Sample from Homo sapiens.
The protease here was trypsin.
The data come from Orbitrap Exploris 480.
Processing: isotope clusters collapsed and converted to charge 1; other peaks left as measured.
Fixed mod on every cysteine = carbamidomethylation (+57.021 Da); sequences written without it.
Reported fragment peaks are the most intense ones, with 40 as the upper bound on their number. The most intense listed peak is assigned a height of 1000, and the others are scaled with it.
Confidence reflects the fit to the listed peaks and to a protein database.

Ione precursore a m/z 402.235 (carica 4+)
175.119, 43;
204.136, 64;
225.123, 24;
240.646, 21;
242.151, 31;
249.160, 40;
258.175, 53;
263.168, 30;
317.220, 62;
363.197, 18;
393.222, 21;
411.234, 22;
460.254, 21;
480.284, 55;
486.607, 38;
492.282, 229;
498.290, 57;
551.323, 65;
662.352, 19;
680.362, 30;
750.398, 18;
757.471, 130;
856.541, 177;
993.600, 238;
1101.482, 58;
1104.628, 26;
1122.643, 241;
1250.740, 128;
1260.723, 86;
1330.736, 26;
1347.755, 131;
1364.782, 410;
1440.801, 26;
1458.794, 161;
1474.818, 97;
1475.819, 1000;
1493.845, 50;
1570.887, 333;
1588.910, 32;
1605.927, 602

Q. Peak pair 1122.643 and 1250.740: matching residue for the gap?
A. Observed difference: 128.097. Matching residue: lysine (K). Residue mass: 128.095.

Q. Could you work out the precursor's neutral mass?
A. (m/z − 1.00728) × 4 = 1604.911 Da.

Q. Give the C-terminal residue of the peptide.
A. That is arginine (R).

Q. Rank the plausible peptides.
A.
* LQNKEHVIEALRR, probability 99%

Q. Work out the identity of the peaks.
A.
1475.819,y(12)-NH3
1605.927,precursor
1364.782,y(11)
1122.643,y(9)
993.600,y(8)
856.541,y(7)
1347.755,y(11)-NH3
757.471,y(6)
1250.740,y(10)
1474.818,y(12)-H2O
498.290,y(12)^3+
258.175,y(4)^2+
175.119,y(1)
242.151,b(2)
1104.628,y(9)-H2O
225.123,b(2)-NH3
750.398,b(6)

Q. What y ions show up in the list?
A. y1, y4, y6, y7, y8, y9, y10, y11 and y12.

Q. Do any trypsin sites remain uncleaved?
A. Uncut after K4 and R12; total 2.